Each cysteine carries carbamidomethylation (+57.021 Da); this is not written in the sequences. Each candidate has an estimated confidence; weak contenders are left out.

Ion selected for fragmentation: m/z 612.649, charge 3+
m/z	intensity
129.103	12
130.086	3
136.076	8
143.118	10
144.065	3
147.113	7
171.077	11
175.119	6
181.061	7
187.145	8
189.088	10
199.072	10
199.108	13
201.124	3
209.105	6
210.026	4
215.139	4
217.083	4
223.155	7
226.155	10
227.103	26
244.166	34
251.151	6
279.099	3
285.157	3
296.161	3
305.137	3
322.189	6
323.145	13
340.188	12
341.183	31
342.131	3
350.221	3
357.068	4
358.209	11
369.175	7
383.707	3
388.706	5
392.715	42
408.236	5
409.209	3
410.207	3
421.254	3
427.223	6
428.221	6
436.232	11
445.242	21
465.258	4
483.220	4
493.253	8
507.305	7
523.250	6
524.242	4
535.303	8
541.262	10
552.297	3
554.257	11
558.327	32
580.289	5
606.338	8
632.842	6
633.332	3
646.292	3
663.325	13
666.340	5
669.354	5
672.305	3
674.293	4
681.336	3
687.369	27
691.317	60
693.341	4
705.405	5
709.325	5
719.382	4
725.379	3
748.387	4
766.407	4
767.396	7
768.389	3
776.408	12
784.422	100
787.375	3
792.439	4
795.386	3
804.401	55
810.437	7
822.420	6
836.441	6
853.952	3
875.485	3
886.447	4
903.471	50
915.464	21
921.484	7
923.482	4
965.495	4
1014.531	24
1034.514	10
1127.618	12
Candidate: ESGINAHIVMPEISNPK
Estimated confidence: 99%
Elemental formula: C79H130N22O26S
Matched intensity: 77%
Cleavages seen: 14 of 16
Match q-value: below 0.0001
Neutral mass: 1834.925 Da
Annotated peaks: y1-H2O = 129.10; y1-NH3 = 130.09; y1 = 147.11; a2 = 189.09; b2-H2O = 199.07; internal PE-CO = 199.11; internal IS = 201.12; internal AH = 209.11; b2 = 217.08; internal HI-CO = 223.16; y2-H2O = 226.16; internal PE = 227.10; y2 = 244.17; internal HI = 251.15; internal GIN = 285.16; internal AHI = 322.19; internal NAH = 323.15; internal PEI = 340.19; y3-NH3 = 341.18; internal HIV = 350.22; y3 = 358.21; b4-H2O = 369.18; y7-H2O(2+) = 383.71; y7(2+) = 392.72; internal AHIV = 421.25; internal PEIS = 427.22; internal INAH = 436.23; y4 = 445.24; b5-H2O = 483.22; internal PEISN = 541.26; b6-H2O = 554.26; y5 = 558.33; y11(2+) = 632.84; y6-H2O = 669.35; a7 = 681.34; y6 = 687.37; b7-H2O = 691.32; b7 = 709.33; y13(2+) = 725.38; y7-H2O = 766.41; y7-NH3 = 767.40; y7 = 784.42; b8-H2O = 804.40; y15(2+) = 810.44; b8 = 822.42; y16(2+) = 853.95; b9-H2O = 903.47; y8 = 915.46; b9 = 921.48; y9 = 1014.53; b10-H2O = 1034.51; y10 = 1127.62

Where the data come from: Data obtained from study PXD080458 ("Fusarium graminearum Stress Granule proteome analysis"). Species sampled: Fusarium graminearum. Conditions of this sample: extract: stress granule-enriched fraction. For digestion, trypsin was used. The instrument was Q Exactive.